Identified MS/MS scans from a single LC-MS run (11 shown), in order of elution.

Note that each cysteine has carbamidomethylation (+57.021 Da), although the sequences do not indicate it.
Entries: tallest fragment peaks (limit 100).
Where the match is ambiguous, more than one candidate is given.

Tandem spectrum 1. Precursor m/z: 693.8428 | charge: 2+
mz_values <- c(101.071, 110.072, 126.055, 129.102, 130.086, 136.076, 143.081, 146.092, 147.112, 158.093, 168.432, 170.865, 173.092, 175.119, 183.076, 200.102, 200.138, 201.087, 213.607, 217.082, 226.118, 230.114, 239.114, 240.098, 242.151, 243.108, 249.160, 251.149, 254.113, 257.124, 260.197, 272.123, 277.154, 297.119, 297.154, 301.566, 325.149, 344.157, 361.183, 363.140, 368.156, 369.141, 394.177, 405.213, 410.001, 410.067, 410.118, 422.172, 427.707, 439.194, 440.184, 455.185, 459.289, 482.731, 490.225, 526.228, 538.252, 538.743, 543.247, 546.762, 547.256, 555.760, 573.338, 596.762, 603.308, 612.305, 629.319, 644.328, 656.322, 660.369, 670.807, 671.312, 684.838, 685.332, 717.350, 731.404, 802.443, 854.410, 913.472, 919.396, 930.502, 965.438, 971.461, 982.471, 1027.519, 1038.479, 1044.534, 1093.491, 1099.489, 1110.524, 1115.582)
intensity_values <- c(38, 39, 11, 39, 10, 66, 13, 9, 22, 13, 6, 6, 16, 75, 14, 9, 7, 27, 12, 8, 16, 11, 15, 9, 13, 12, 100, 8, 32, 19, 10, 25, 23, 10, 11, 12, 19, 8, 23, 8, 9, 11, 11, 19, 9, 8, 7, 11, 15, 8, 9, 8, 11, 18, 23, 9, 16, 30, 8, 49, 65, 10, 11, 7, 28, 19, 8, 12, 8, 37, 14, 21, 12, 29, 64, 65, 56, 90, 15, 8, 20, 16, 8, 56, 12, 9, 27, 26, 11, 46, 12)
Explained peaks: 175.119 -> y1, 361.183 -> y3, 490.225 -> y4, 603.308 -> y5, 717.350 -> y6, 854.410 -> y7, 427.707 -> y7++, 982.471 -> y8, 1110.524 -> y9, 555.760 -> y9++, 612.305 -> y10++, 277.154 -> b2, 405.213 -> b3, 158.093 -> y1-NH3, 344.157 -> y3-NH3, 965.438 -> y8-NH3, 482.731 -> y8-H2O++, 1093.491 -> y9-NH3, 546.762 -> y9-H2O++, 547.256 -> y9-NH3++, 249.160 -> a2, 684.838 -> p-H2O++, 685.332 -> p-NH3++, 173.092 -> int. EA-CO, 183.076 -> int. EA-H2O, 201.087 -> int. EA, 242.151 -> int. IQ, 257.124 -> int. QQ, 101.071 -> imm. Q, 110.072 -> imm. H, 136.076 -> imm. Y
Leading candidate: YIQQHNLEADR
Probability correct: 99%
Next best: -

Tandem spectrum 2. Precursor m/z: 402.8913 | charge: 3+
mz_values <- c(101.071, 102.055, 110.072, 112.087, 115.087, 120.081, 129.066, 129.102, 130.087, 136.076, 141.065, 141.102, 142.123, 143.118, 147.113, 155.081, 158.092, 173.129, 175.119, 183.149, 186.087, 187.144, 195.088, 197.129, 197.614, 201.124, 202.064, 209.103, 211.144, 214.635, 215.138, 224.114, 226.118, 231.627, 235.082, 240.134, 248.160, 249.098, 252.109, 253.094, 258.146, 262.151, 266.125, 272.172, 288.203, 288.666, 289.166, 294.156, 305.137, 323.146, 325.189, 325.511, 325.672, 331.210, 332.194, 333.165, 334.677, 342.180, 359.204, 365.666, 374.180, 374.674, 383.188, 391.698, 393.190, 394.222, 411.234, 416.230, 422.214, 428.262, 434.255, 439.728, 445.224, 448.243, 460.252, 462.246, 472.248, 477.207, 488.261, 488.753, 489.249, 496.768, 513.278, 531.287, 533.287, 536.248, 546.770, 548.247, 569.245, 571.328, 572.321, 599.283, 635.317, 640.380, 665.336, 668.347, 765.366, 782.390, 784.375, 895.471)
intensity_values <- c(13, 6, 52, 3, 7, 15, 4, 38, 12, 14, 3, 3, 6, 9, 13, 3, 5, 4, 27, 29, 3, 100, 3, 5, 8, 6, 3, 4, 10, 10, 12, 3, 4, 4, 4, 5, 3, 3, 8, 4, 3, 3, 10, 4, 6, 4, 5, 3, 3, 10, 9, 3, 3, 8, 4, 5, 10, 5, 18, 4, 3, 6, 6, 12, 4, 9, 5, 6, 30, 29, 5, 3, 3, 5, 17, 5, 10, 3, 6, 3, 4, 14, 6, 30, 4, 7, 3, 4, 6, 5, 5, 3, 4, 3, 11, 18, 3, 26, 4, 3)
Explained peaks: 175.119 -> y1, 262.151 -> y2, 359.204 -> y3, 460.252 -> y4, 531.287 -> y5, 668.347 -> y6, 334.677 -> y6++, 782.390 -> y7, 391.698 -> y7++, 895.471 -> y8, 448.243 -> y8++, 496.768 -> y9++, 215.138 -> b2, 158.092 -> y1-NH3, 342.180 -> y3-NH3, 513.278 -> y5-H2O, 325.672 -> y6-H2O++, 765.366 -> y7-NH3, 383.188 -> y7-NH3++, 439.728 -> y8-NH3++, 197.129 -> b2-H2O, 187.144 -> a2, 183.149 -> int. IP-CO, 209.103 -> int. HA, 211.144 -> int. IP, 224.114 -> int. NH-CO, 252.109 -> int. NH, 323.146 -> int. NHA, 325.189 -> int. PIN, 462.246 -> int. PINH, 110.072 -> imm. H, 112.087 -> imm. R-NH3
Leading candidate: TIPINHATPSR
Probability correct: 99%
Next best: -
Further peaks fit a co-eluting peptide: KGHAVGDIPGVR, charge 3, m/z 402.56; its peaks: 331.210 -> y3, 394.222 -> b4, 428.262 -> y4, 665.336 -> b7

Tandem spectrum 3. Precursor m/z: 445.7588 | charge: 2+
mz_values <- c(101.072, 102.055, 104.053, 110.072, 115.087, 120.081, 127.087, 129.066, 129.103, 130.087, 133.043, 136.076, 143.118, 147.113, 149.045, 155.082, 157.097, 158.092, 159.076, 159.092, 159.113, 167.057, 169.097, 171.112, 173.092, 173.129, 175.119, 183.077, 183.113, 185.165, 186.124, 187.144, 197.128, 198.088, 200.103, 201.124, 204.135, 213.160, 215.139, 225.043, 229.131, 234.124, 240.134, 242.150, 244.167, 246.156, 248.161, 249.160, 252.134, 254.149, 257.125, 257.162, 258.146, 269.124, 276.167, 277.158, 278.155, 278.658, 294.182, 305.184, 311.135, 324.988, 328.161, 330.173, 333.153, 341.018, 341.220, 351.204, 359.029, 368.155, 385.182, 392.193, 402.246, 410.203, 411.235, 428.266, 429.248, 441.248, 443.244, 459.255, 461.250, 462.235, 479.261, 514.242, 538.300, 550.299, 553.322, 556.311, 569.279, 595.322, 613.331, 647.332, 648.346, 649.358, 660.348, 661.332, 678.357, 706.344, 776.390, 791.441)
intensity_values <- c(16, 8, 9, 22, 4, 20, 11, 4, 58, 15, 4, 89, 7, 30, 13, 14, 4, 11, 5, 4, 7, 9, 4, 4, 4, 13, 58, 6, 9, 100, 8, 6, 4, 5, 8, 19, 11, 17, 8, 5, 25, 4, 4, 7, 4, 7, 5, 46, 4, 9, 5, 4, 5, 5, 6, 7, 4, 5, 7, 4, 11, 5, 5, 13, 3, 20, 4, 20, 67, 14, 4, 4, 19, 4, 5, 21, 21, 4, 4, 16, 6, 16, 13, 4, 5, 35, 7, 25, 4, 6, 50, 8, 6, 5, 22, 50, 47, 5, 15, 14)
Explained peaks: 147.113 -> y1, 294.182 -> y2, 351.204 -> y3, 479.261 -> y4, 240.134 -> y4++, 550.299 -> y5, 678.357 -> y6, 791.441 -> y7, 213.160 -> b2, 341.220 -> b3, 129.103 -> y1-H2O, 130.087 -> y1-NH3, 277.158 -> y2-NH3, 461.250 -> y4-H2O, 462.235 -> y4-NH3, 661.332 -> y6-NH3, 185.165 -> a2, 257.125 -> int. AQG, 328.161 -> int. QAQ, 333.153 -> int. QGF, 385.182 -> int. QAQG, 441.248 -> int. IQAQ, 101.072 -> imm. Q, 120.081 -> imm. F
Leading candidate: VIQAQGFK
Probability correct: 99%
Next best: -

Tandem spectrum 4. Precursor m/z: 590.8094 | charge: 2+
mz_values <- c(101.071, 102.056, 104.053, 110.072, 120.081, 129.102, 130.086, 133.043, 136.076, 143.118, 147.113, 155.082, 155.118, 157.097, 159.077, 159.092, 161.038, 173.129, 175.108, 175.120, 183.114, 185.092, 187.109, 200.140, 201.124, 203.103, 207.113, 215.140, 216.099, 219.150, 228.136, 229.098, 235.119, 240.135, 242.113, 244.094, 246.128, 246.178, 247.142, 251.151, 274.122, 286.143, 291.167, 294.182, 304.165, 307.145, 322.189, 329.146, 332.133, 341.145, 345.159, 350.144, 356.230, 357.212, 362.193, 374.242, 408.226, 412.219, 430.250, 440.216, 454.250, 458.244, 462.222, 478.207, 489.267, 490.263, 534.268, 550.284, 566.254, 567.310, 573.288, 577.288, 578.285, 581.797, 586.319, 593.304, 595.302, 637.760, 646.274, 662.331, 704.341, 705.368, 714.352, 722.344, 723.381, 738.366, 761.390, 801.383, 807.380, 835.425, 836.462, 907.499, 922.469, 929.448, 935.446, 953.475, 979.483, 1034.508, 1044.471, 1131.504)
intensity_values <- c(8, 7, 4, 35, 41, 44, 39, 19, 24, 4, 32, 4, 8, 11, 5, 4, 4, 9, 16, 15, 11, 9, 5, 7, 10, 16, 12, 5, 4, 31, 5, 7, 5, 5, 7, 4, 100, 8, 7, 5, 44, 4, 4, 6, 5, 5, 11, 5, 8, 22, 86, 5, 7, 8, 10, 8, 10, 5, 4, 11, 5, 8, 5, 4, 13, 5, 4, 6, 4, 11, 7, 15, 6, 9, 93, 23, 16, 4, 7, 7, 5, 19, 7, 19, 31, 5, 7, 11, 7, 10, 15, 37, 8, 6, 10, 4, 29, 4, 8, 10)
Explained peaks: 147.113 -> y1, 246.178 -> y2, 374.242 -> y3, 489.267 -> y4, 586.319 -> y5, 723.381 -> y6, 362.193 -> y6++, 836.462 -> y7, 907.499 -> y8, 454.250 -> y8++, 274.122 -> b2, 345.159 -> b3, 458.244 -> b4, 595.302 -> b5, 807.380 -> b7, 935.446 -> b8, 1034.508 -> b9, 129.102 -> y1-H2O, 130.086 -> y1-NH3, 356.230 -> y3-H2O, 357.212 -> y3-NH3, 705.368 -> y6-H2O, 577.288 -> b5-H2O, 133.043 -> a1, 246.128 -> a2, 430.250 -> a4, 567.310 -> a5, 200.140 -> int. QV-CO, 216.099 -> int. DQ-CO, 228.136 -> int. QV, 235.119 -> int. HP, 244.094 -> int. DQ, 251.151 -> int. IH, 322.189 -> int. AIH, 341.145 -> int. PDQ, 350.144 -> int. HPD, 440.216 -> int. PDQV, 478.207 -> int. HPDQ, 101.071 -> imm. Q, 110.072 -> imm. H
Leading candidate: CLAIHPDQVK
Probability correct: 99%
Next best: -

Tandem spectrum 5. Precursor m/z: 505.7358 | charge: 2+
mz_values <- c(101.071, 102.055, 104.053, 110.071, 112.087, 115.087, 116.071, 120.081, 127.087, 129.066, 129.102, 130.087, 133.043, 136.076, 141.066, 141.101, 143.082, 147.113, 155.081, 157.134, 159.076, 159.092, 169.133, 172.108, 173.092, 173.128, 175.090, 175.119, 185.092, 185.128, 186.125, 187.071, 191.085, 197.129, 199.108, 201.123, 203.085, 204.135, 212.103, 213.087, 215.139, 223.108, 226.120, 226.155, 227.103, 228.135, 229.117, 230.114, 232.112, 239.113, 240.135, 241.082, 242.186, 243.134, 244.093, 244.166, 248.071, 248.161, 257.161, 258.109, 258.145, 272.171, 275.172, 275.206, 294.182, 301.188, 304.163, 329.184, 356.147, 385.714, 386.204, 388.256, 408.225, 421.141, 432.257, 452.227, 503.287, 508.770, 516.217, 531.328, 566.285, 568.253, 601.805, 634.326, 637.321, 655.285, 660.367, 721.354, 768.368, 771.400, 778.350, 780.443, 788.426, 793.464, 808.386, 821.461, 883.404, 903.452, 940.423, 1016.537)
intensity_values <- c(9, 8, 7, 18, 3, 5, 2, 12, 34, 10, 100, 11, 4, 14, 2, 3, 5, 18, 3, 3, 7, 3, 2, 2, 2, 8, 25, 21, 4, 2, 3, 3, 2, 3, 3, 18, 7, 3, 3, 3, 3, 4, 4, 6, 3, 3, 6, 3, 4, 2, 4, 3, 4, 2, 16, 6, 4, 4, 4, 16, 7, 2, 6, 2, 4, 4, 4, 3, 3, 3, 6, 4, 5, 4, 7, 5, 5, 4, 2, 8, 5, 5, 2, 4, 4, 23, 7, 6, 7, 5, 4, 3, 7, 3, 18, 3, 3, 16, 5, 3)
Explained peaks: 147.113 -> y1, 275.172 -> y2, 388.256 -> y3, 503.287 -> y4, 634.326 -> y5, 721.354 -> y6, 808.386 -> y7, 203.085 -> b2, 129.102 -> y1-H2O, 130.087 -> y1-NH3, 257.161 -> y2-H2O, 258.145 -> y2-NH3, 175.090 -> a2, 101.071 -> imm. Q, 104.053 -> imm. M
Leading candidate: AMSSMDLQK
Probability correct: 99%
Next best: -

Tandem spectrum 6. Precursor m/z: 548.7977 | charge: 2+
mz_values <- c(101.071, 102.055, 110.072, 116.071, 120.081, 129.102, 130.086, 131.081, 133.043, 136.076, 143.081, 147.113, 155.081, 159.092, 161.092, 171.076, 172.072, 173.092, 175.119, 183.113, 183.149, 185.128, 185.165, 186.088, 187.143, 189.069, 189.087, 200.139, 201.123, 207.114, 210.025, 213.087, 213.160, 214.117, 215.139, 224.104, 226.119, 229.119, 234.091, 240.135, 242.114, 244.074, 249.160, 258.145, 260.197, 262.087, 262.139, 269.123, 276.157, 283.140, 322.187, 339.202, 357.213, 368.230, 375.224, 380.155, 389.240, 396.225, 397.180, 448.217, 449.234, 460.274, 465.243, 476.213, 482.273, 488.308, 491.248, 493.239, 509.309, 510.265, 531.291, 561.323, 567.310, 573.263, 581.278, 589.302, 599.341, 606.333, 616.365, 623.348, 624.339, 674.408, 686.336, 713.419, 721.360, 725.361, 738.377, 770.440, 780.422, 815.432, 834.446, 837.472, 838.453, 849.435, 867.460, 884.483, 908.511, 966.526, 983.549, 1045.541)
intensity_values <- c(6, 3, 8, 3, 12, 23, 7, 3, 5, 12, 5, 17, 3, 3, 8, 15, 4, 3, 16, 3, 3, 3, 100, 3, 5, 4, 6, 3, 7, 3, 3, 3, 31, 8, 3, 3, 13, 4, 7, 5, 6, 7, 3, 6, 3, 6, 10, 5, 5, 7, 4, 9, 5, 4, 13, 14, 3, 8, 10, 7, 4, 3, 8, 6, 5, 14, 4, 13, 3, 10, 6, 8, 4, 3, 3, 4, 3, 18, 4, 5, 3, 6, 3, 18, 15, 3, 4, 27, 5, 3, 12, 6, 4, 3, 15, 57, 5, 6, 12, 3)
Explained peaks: 147.113 -> y1, 276.157 -> y2, 389.240 -> y3, 460.274 -> y4, 561.323 -> y5, 674.408 -> y6, 837.472 -> y7, 908.511 -> y8, 189.087 -> b2, 129.102 -> y1-H2O, 130.086 -> y1-NH3, 258.145 -> y2-H2O, 171.076 -> b2-H2O, 242.114 -> b3-H2O, 161.092 -> a2, 102.055 -> imm. E, 136.076 -> imm. Y
Leading candidate: TSAYITAIEK
Probability correct: 90%
Next best: -

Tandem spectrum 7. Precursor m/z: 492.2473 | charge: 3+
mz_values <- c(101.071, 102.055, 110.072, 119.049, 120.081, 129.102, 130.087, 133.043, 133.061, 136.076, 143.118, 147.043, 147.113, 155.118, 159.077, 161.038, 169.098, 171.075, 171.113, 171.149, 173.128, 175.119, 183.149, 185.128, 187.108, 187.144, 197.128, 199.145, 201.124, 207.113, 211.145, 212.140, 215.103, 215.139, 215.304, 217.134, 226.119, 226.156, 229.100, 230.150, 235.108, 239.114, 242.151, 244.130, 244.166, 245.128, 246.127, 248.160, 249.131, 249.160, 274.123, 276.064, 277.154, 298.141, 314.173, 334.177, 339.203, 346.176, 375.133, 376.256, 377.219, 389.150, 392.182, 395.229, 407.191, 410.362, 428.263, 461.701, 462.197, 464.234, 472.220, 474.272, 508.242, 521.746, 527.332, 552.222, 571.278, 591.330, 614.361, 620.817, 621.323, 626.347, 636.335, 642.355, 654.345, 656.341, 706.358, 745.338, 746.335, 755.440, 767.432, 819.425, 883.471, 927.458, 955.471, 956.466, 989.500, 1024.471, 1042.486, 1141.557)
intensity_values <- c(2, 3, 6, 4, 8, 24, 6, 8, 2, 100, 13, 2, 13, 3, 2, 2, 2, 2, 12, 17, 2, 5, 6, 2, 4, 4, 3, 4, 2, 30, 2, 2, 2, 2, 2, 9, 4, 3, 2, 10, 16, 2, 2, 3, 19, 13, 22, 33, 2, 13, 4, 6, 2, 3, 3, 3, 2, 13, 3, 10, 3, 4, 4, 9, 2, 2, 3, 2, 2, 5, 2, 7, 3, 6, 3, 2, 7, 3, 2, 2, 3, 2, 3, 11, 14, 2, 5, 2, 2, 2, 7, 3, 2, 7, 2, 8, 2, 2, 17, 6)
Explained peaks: 147.113 -> y1, 248.160 -> y2, 376.256 -> y3, 654.345 -> y5, 767.432 -> y6, 927.458 -> y7, 464.234 -> y7++, 1042.486 -> y8, 521.746 -> y8++, 1141.557 -> y9, 571.278 -> y9++, 620.817 -> y10++, 656.341 -> y11++, 235.108 -> b2, 334.177 -> b3, 129.102 -> y1-H2O, 130.087 -> y1-NH3, 230.150 -> y2-H2O, 636.335 -> y5-H2O, 1024.471 -> y8-H2O, 207.113 -> a2, 143.118 -> int. AV-CO, 171.113 -> int. AV, 171.149 -> int. VV-CO, 187.108 -> int. VD-CO, 199.145 -> int. VV, 215.103 -> int. VD, 244.130 -> int. DK, 246.127 -> int. CL-CO, 249.160 -> int. LY-CO, 274.123 -> int. CL, 276.064 -> int. DC, 277.154 -> int. LY, 314.173 -> int. VVD, 375.133 -> int. VDC, 389.150 -> int. DCL, 392.182 -> int. LYD, 407.191 -> int. YDK, 508.242 -> int. YDKT, 133.043 -> imm. C(cam), 136.076 -> imm. Y, 621.323 -> y10++ M+1
Leading candidate: YAVVDCLYDKTK
Probability correct: 99%
Next best: -

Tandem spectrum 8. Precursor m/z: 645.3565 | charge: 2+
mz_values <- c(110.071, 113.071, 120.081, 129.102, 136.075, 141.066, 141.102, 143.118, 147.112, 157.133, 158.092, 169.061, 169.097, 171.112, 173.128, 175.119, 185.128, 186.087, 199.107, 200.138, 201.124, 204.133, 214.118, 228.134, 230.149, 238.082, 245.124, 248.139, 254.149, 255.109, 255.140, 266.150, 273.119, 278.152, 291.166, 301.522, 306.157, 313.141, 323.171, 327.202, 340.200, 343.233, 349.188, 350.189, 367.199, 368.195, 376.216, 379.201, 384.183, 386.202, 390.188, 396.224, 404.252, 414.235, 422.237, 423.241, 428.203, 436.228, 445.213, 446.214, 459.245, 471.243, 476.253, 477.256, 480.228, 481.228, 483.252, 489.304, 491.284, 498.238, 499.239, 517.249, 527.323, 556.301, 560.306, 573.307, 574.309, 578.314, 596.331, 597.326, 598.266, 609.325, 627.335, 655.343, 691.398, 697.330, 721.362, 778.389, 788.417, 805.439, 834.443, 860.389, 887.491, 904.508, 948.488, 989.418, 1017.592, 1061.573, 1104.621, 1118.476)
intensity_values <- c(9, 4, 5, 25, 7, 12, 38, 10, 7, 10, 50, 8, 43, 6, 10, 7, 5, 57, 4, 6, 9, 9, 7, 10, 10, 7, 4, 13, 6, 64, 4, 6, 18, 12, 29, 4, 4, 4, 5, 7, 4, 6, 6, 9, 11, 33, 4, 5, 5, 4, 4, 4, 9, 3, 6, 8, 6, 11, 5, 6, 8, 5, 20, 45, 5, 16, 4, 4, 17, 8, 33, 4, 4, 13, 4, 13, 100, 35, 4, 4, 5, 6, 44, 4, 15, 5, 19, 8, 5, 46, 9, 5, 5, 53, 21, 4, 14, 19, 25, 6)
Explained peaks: 147.112 -> y1, 204.133 -> y2, 291.166 -> y3, 404.252 -> y4, 491.284 -> y5, 578.314 -> y6, 691.398 -> y7, 805.439 -> y8, 904.508 -> y9, 1017.592 -> y10, 1104.621 -> y11, 186.087 -> b2, 273.119 -> b3, 386.202 -> b4, 129.102 -> y1-H2O, 560.306 -> y6-H2O, 788.417 -> y8-NH3, 169.061 -> b2-NH3, 255.109 -> b3-H2O, 368.195 -> b4-H2O, 158.092 -> a2, 245.124 -> a3, 327.202 -> int. IVN, 414.235 -> int. SIVN
Leading candidate: NASIVNISSISGK
Probability correct: 99%
Next best: -

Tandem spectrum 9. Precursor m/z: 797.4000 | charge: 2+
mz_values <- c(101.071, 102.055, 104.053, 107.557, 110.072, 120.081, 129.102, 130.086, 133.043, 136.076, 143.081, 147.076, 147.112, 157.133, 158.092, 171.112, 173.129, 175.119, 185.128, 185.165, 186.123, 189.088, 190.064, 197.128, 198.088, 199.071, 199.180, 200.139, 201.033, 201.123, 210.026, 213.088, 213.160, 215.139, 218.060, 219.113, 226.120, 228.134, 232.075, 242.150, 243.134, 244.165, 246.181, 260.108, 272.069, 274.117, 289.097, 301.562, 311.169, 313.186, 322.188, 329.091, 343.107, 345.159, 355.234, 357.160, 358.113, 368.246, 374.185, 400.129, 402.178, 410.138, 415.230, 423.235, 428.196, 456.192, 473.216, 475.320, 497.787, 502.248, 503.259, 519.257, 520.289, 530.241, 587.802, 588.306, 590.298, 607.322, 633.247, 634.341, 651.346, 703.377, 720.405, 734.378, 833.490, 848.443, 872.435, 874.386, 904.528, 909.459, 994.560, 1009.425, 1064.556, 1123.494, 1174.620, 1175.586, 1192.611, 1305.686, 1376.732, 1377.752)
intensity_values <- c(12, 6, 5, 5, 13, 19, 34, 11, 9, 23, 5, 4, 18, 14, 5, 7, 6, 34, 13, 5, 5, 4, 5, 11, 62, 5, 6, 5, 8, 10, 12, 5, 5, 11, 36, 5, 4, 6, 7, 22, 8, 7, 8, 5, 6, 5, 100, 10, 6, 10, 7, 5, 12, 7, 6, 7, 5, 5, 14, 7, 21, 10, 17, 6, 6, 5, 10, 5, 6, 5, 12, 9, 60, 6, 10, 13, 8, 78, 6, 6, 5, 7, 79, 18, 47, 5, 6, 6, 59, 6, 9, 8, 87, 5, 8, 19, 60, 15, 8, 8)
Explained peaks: 175.119 -> y1, 322.188 -> y2, 423.235 -> y3, 520.289 -> y4, 607.322 -> y5, 720.405 -> y6, 833.490 -> y7, 904.528 -> y8, 1064.556 -> y9, 1192.611 -> y10, 1305.686 -> y11, 1376.732 -> y12, 218.060 -> b2, 289.097 -> b3, 402.178 -> b4, 530.241 -> b5, 874.386 -> b8, 158.092 -> y1-NH3, 503.259 -> y4-NH3, 590.298 -> y5-NH3, 703.377 -> y6-NH3, 1174.620 -> y10-H2O, 1175.586 -> y10-NH3, 587.802 -> y10-H2O++, 588.306 -> y10-NH3++, 190.064 -> a2, 374.185 -> a4, 502.248 -> a5, 157.133 -> int. AL-CO, 173.129 -> int. LS-CO, 185.128 -> int. AL, 201.123 -> int. LS, 232.075 -> int. CA, 242.150 -> int. LQ, 313.186 -> int. ALQ, 345.159 -> int. CAL, 473.216 -> int. CALQ, 101.071 -> imm. Q, 120.081 -> imm. F, 133.043 -> imm. C(cam)
Leading candidate: GCALQCAILSPTFR
Probability correct: 99%
Next best: -

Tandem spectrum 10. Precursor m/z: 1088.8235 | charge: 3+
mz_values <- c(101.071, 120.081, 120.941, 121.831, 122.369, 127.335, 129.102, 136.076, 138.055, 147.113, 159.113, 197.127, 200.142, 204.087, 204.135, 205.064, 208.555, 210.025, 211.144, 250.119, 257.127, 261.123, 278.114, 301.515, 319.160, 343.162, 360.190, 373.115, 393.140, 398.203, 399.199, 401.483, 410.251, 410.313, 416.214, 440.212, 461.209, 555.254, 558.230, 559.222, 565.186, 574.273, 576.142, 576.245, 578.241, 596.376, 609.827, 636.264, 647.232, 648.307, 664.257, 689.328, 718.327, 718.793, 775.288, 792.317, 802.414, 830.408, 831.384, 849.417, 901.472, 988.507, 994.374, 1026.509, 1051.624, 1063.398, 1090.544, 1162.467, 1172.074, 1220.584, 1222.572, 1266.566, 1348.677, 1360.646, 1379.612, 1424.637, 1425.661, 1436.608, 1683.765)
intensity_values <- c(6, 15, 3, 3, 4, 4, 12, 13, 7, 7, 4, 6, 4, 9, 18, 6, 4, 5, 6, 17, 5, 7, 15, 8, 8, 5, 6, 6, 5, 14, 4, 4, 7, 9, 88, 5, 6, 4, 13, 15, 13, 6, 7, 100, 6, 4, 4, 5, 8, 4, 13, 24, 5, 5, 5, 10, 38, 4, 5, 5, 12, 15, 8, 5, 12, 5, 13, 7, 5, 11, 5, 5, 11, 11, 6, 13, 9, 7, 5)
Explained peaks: 147.113 -> y1, 204.135 -> y2, 319.160 -> y3, 416.214 -> y4, 576.245 -> y5, 689.328 -> y6, 802.414 -> y7, 901.472 -> y8, 988.507 -> y9, 1220.584 -> y11, 278.114 -> b2, 393.140 -> b3, 565.186 -> b5, 664.257 -> b6, 792.317 -> b7, 994.374 -> b9, 1436.608 -> b14, 129.102 -> y1-H2O, 398.203 -> y4-H2O, 558.230 -> y5-H2O, 559.222 -> y5-NH3, 647.232 -> b6-NH3, 775.288 -> b7-NH3, 1063.398 -> b10-H2O, 1162.467 -> b11-H2O, 250.119 -> a2, 636.264 -> a6, 205.064 -> int. GM[+15.9949], 257.127 -> int. AQG, 343.162 -> int. DVQ, 373.115 -> int. CPD, 101.071 -> imm. Q, 120.081 -> imm. F, 136.076 -> imm. Y
Leading candidate: NYDGDVQSDSVAQGFGSLGM[+15.9949]MTSVLICPDGK
Probability correct: 90%
Next best: NYDGDVQSDSVAQGFGSLGMM[+15.9949]TSVLICPDGK [10%]
Same sequence; the site is what is uncertain.

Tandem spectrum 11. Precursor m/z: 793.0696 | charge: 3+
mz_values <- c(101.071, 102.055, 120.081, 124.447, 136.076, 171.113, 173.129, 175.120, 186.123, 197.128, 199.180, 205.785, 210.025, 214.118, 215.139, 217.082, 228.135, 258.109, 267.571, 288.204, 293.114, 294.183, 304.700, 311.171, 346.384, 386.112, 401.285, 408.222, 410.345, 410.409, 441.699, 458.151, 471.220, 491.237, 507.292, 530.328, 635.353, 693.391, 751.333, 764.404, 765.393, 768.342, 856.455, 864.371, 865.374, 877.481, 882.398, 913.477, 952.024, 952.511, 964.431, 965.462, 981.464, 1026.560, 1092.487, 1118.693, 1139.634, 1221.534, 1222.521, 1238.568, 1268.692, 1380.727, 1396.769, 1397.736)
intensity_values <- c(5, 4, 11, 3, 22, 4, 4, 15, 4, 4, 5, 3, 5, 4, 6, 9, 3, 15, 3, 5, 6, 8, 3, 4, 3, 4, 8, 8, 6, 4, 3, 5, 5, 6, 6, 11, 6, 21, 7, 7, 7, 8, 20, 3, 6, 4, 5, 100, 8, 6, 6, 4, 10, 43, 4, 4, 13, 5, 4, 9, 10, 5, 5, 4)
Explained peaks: 175.120 -> y1, 288.204 -> y2, 401.285 -> y3, 530.328 -> y4, 693.391 -> y5, 856.455 -> y6, 913.477 -> y7, 1026.560 -> y8, 1139.634 -> y9, 1268.692 -> y10, 1396.769 -> y11, 952.024 -> y16++, 217.082 -> b2, 768.342 -> b8, 882.398 -> b9, 981.464 -> b10, 1238.568 -> b12, 458.151 -> b5-NH3, 751.333 -> b8-NH3, 864.371 -> b9-H2O, 865.374 -> b9-NH3, 964.431 -> b10-NH3, 1092.487 -> b11-NH3, 1221.534 -> b12-NH3, 171.113 -> int. LG, 186.123 -> int. VN-CO, 197.128 -> int. PV, 214.118 -> int. VN, 228.135 -> int. VQ, 258.109 -> int. QE, 293.114 -> int. YE, 294.183 -> int. PPV, 311.171 -> int. PVN, 408.222 -> int. PPVN, 471.220 -> int. NVQE, 507.292 -> int. PPVNV, 635.353 -> int. PPVNVQ, 101.071 -> imm. Q, 102.055 -> imm. E, 136.076 -> imm. Y
Leading candidate: TDNSGPPVNVQEILGYYEILR
Probability correct: 99%
Next best: -

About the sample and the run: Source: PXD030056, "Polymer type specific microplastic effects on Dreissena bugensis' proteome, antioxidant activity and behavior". The sample is from Dreissena rostriformis bugensis. The sample: material: digestive gland. Proteolysis: trypsin. These spectra were measured on Q Exactive HF-X.